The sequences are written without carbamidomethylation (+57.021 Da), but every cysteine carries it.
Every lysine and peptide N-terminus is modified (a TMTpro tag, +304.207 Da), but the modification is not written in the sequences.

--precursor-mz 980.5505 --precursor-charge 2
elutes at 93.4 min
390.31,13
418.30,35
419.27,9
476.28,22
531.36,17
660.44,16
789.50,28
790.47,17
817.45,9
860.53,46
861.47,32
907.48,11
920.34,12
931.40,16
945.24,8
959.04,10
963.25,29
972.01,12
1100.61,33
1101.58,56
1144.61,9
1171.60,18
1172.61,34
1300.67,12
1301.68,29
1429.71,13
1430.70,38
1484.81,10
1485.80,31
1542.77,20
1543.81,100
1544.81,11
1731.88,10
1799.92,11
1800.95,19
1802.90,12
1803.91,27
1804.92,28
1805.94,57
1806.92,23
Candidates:
  IIEEAPSVLLDEATR | 99%
PTMs: only the fixed ones
Precursor mass error: +0.8 ppm
Cleavages seen: 7 of 14
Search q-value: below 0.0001
Source protein: Biotin-dependent 3-methylcrotonyl-coenzyme A carboxylase alpha1 subunit (KY5_2917, A0A291Q8X4)
Protein positions: 238-252
Neutral mass: 1959.086 Da
Residues the ladder does not order: P6-V8, L9-D11, E12-R15
Labelled peaks: 390.31 -> a1+, 418.30 -> b1+, 419.27 -> b1+ M+1, 476.28 -> y4+, 531.36 -> b2+, 660.44 -> b3+, 789.50 -> b4+, 790.47 -> b4+ M+1, 817.45 -> y7+, 860.53 -> b5+, 861.47 -> b5+ M+1, 1100.61 -> y10+, 1171.60 -> y11+, 1300.67 -> y12+, 1429.71 -> y13+, 1484.81 -> b11+, 1542.77 -> y14+

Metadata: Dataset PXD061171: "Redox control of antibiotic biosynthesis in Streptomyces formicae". Sample source (organism): Streptomyces formicae. Sample details: material: whole-cell biomass; medium: SFM agar; time: 5 days growth. The enzyme used for digestion was trypsin. Instrument used: Orbitrap Eclipse. Fragmentation used: CID. MS2 resolution: low (0.5 m/z tolerance).